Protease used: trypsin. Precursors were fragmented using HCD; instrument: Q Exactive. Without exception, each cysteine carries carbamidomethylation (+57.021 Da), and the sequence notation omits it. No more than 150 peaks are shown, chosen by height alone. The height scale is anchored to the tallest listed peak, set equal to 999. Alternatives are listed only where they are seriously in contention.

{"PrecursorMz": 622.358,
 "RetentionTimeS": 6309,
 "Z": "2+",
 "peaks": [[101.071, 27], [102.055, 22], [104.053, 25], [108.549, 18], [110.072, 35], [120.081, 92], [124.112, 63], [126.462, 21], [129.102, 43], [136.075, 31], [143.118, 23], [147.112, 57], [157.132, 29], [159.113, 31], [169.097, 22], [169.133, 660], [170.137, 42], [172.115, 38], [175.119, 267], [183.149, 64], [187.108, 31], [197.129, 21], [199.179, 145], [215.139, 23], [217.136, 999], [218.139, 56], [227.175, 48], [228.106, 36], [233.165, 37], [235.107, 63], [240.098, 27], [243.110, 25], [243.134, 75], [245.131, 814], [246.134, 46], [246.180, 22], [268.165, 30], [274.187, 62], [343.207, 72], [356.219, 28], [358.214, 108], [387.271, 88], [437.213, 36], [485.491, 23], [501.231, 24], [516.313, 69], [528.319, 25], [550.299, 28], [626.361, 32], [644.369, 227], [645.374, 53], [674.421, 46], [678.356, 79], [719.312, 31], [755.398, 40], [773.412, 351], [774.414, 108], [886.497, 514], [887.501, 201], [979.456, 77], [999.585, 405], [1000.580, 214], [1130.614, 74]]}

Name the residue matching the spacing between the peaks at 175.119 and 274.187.
A difference of 99.068 is observed; it matches valine (V), residue mass 99.068.

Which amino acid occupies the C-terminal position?
Residue: arginine (R).

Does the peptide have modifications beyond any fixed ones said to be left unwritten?
No, there is none to report.

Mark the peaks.
a2: 217.136
b2: 245.131
y7: 886.497
y8: 999.585
y6: 773.412
y1: 175.119
y5: 644.369
y8 iso1: 1000.580
y7 iso1: 887.501
int(IL-CO): 199.179
y6 iso1: 774.414
b3: 358.214
y3: 387.271
int(LE): 243.134
y9: 1130.614
y4: 516.313
y2: 274.187
a2 iso1: 218.139
y5 iso1: 645.374
int(IL): 227.175
b2 iso1: 246.134
y6-H2O: 755.398
y5-H2O: 626.361
int(ILE): 356.219
Imm-Q: 101.071
Imm-M: 104.053
int(LE-CO): 215.139
Imm-E: 102.055

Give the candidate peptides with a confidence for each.
IMILEQELVR
ID confidence: near certain, 99%

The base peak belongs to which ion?
The identity of the m/z 217.136 peak is a2: the first 2 residues (IM), charge 1+, minus CO.

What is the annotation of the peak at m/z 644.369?
mz=644.369; ion=y5; description=the last 5 residues (QELVR), charge 1+

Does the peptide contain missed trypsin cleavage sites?
No missed cleavages.

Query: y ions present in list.
y1, y2, y3, y4, y5, y6, y7, y8 and y9.